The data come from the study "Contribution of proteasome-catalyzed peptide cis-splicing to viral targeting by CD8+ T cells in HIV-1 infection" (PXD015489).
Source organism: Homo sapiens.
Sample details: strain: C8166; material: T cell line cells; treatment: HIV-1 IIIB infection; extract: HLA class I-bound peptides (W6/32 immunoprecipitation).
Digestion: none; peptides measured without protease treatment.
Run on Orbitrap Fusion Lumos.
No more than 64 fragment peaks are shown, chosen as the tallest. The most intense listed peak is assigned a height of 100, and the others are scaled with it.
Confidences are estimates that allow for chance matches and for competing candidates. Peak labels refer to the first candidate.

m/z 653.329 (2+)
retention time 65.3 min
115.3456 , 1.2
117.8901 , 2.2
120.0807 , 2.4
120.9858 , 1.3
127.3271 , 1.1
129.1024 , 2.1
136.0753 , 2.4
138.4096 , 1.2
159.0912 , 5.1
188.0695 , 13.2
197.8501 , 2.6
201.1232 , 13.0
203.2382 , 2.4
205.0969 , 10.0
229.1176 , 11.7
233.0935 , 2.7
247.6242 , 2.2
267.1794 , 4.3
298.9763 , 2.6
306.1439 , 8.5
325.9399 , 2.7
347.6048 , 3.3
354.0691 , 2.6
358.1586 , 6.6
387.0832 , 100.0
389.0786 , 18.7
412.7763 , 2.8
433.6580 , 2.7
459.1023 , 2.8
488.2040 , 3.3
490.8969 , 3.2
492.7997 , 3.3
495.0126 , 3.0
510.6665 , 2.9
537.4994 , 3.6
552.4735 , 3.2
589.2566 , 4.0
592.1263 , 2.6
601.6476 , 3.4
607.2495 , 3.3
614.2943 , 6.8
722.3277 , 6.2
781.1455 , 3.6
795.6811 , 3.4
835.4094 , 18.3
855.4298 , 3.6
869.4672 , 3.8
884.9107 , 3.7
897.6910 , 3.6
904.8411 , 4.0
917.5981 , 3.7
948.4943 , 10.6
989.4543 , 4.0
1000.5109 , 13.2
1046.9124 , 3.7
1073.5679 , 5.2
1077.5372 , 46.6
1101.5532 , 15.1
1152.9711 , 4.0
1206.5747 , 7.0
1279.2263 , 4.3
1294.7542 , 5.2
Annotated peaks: y1 (205.0969); y2 (306.1439); y5 (722.3277); y6 (835.4094); y7 (948.4943); y8 (1077.5372); y9 (1206.5747); b2 (229.1176); b3 (358.1586); b7 (869.4672); b8 (1000.5109); b9 (1101.5532); a2 (201.1232); a9 (1073.5679); W immonium (159.0912)
Candidates, best first:
1. VEEIIREMTW (99%)
Modified residues: none
Formula: C58H92N14O18S
Theoretical neutral mass: 1304.6435 Da
Cleavages seen: 8 of 9
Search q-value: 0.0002
Protein match: AF4/FMR2 family member 3 (AFF3, P51826)
Protein positions: 302-311
Species: Homo sapiens
Neutral mass: 1304.643 Da